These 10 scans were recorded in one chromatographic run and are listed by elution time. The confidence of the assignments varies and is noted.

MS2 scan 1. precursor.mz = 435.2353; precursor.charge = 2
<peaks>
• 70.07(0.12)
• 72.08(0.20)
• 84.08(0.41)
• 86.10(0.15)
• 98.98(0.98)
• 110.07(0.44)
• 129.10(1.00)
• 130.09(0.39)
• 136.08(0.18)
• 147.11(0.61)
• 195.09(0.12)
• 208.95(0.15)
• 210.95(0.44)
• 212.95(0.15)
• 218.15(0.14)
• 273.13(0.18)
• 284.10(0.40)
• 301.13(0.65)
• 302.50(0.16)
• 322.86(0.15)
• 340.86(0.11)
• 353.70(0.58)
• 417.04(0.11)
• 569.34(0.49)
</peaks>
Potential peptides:
- YHHTLAK, probability 75%
Ion assignments: {"y1": 147.11, "y2": 218.15, "y5": 569.34, "y6++": 353.70, "b2": 301.13, "y1-H2O": 129.10, "y1-NH3": 130.09, "a2": 273.13, "imm. K-NH3": 84.08, "imm. L/I": 86.10, "imm. H": 110.07, "imm. Y": 136.08}

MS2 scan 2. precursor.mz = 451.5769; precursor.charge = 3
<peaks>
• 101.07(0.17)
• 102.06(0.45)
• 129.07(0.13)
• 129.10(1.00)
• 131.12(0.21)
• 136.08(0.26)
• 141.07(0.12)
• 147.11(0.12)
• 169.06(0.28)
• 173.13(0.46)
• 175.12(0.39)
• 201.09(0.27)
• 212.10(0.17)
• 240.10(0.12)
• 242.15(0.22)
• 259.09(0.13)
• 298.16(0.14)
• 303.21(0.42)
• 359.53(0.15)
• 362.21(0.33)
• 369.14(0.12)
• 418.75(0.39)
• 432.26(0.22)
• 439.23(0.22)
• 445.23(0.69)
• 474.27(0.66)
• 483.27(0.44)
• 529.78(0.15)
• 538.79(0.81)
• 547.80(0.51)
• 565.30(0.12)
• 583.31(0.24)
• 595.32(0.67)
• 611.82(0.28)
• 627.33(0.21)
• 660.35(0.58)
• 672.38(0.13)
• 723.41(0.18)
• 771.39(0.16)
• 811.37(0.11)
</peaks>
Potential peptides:
- VPDENGKEVPLR, probability 50%
Ion assignments: {"y1": 175.12, "y11++": 627.33, "imm. E": 102.06}

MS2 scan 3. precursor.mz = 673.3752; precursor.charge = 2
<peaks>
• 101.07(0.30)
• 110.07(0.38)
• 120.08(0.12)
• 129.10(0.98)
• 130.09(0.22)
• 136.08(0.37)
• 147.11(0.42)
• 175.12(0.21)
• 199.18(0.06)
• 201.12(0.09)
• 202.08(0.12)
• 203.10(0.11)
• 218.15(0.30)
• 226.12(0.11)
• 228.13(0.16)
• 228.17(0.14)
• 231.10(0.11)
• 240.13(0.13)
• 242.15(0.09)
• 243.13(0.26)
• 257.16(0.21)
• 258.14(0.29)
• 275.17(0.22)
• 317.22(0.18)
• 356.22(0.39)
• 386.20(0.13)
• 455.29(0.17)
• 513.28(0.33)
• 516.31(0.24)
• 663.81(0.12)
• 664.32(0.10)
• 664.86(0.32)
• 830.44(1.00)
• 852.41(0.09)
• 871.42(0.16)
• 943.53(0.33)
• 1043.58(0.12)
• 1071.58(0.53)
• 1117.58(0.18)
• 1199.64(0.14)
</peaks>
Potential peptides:
- SLRGTISDIQQK, probability 90%
Bond coverage: 5 of 11
Ion assignments: {"y1": 147.11, "y2": 275.17, "y4": 516.31, "b2": 201.12, "b8": 830.44, "b9": 943.53, "b10": 1071.58, "b11": 1199.64, "y1-H2O": 129.10, "y1-NH3": 130.09, "y2-H2O": 257.16, "y2-NH3": 258.14, "y3-NH3": 386.20, "a10": 1043.58, "p-NH3++": 664.86, "imm. Q": 101.07}

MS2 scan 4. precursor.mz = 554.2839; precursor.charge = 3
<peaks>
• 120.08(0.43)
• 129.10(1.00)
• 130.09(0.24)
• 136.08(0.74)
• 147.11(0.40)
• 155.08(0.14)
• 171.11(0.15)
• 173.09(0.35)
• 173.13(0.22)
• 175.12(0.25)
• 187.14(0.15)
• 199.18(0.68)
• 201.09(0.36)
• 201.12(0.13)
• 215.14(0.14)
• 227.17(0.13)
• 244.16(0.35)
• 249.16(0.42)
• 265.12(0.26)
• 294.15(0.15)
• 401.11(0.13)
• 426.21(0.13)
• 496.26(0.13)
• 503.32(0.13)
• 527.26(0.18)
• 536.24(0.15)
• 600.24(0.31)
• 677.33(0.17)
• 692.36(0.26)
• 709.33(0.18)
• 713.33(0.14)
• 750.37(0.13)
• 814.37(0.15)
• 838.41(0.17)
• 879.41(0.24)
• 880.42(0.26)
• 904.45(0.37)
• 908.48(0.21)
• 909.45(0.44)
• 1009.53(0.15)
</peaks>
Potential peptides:
- LIQEC(+57.02)IPERIDM(+15.99)K, probability 80%
Ion assignments: {"y1": 147.11, "y2": 294.15, "y7": 904.45, "b2": 227.17, "y1-H2O": 129.10, "y1-NH3": 130.09, "y11-NH3++": 709.33, "a2": 199.18}

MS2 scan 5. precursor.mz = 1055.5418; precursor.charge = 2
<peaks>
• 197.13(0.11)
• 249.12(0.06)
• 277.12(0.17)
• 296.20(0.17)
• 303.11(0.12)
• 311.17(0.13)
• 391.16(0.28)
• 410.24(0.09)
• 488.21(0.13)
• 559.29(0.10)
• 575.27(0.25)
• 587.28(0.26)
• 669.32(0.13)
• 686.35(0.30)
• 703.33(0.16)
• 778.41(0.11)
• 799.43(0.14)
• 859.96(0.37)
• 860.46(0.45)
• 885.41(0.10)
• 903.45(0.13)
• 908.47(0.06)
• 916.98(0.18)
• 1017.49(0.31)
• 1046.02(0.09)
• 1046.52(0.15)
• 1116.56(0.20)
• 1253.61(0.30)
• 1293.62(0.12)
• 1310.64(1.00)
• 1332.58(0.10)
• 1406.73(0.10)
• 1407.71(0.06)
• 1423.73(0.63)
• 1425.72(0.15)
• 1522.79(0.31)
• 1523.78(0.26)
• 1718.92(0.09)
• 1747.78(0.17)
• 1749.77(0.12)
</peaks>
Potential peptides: no peptide assigned

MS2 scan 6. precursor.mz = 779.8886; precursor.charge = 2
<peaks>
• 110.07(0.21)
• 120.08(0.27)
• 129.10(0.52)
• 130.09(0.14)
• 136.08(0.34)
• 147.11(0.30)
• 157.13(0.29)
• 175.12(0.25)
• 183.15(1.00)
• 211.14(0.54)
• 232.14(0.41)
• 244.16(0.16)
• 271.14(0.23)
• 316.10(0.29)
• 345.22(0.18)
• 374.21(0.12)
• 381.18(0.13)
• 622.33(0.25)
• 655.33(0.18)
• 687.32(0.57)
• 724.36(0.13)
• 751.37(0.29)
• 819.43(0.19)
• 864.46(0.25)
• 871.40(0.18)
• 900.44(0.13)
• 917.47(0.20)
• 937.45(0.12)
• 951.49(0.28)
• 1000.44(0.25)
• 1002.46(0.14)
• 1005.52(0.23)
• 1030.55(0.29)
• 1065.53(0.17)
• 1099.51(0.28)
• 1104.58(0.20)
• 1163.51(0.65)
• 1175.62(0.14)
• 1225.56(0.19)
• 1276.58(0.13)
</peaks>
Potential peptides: none found

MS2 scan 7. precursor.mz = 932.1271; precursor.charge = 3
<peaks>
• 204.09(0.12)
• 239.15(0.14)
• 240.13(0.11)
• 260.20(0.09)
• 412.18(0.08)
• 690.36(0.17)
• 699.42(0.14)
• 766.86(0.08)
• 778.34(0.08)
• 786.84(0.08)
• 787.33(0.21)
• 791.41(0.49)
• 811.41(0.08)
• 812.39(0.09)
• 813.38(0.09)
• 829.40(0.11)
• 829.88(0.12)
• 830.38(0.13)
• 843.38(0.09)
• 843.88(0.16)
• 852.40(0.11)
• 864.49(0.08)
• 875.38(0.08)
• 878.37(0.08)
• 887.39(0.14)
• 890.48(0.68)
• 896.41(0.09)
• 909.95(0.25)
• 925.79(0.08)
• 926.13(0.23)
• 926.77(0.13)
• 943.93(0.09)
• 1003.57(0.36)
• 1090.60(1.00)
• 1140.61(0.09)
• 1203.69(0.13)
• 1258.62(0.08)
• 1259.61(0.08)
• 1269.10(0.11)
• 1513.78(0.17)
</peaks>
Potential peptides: not identified

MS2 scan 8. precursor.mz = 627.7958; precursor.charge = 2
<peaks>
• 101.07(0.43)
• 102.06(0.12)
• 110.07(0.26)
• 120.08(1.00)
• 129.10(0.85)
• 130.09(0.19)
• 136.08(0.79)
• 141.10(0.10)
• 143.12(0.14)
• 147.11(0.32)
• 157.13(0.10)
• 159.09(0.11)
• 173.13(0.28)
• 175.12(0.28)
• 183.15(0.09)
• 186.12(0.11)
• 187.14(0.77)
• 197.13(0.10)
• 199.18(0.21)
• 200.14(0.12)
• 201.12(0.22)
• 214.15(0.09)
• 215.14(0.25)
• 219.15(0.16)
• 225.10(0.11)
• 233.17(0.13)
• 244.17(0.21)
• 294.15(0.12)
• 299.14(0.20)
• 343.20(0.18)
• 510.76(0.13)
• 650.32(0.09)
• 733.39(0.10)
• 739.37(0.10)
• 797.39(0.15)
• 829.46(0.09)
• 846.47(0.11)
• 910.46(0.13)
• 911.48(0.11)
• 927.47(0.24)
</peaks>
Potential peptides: unidentified

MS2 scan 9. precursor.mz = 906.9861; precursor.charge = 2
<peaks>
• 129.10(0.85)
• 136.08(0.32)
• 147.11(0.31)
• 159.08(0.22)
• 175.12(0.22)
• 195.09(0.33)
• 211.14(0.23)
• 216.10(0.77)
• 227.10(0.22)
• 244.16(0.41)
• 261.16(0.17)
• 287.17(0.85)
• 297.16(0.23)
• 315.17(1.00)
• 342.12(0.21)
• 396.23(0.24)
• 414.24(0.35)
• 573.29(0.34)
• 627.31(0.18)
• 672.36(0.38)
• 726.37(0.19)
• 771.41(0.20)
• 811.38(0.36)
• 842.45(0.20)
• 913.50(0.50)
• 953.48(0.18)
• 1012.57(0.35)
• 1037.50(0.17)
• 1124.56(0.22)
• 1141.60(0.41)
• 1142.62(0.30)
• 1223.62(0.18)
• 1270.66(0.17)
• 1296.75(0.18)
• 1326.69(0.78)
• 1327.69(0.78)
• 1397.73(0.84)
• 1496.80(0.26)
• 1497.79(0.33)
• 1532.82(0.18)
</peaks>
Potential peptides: no reliable match
Some peaks fit a peptide that may have been co-isolated: SAGVVAGQEVAAVVAEEPK, charge 2, m/z 905.98; its peaks: y1 147.11, b2 159.08, b3 216.10, y2 244.16, b4 315.17, b5 414.24, y5 573.29, y6 672.36, y9 913.50, y13 1326.69, y14 1397.73, y15 1496.80

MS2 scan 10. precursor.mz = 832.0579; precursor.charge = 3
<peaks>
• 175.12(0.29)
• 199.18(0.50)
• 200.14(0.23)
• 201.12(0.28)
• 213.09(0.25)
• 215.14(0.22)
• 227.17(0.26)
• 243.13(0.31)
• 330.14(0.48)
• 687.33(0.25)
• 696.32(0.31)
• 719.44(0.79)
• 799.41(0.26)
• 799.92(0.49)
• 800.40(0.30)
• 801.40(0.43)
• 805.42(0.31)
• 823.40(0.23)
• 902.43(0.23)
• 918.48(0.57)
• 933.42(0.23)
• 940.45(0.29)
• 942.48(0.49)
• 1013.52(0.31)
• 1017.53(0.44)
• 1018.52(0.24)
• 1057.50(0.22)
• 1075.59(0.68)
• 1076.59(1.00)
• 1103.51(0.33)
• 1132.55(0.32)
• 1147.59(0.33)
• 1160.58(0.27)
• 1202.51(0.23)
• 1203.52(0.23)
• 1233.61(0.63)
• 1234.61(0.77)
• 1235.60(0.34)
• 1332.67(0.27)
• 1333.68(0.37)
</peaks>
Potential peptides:
- KADSNLLDDDDMFAHEELSSLK with an M+1 precursor, probability 85%
Bond coverage: 6 of 21
Ion assignments: {"y7": 805.42, "y8": 942.48, "y9": 1013.52, "y10": 1160.58, "b2": 200.14, "b11": 1202.51, "b11 iso1": 1203.52}

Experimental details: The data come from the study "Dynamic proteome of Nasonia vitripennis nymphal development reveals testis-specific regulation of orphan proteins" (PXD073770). Derived from Nasonia vitripennis. Tissues crushed in liquid nitrogen, lysed in PBS with 0.1% SDS and protease inhibitors; 15 µg short-run SDS-PAGE, single band in-gel reduced, alkylated, trypsin-digested; label-free nanoLC-MS/MS on Q Exactive HF. The enzyme used for digestion was trypsin. What were the spectra measured on? Q Exactive HF.